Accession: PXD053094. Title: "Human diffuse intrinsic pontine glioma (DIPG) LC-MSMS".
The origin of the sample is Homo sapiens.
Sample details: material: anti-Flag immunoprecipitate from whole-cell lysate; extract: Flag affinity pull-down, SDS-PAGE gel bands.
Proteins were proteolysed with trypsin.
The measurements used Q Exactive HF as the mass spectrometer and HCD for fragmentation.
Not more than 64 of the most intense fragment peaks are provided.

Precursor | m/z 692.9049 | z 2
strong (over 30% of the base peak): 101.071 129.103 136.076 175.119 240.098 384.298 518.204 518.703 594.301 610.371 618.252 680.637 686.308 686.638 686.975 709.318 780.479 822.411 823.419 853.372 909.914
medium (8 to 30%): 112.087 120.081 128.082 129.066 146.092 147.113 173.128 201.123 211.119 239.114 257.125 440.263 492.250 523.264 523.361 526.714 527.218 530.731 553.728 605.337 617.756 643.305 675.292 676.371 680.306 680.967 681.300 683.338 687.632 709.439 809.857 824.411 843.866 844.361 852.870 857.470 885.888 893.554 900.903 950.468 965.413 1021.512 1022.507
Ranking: {"KVLC(+47.98)LAVAVGHVK": "30%"}
Ions assigned: 129.103: y1-H2O; 147.113: y1; 440.263: y4; 492.250: b4; 605.337: b5; 610.371: y6; 676.371: b6; 709.439: y7; 780.479: y8; 893.554: y9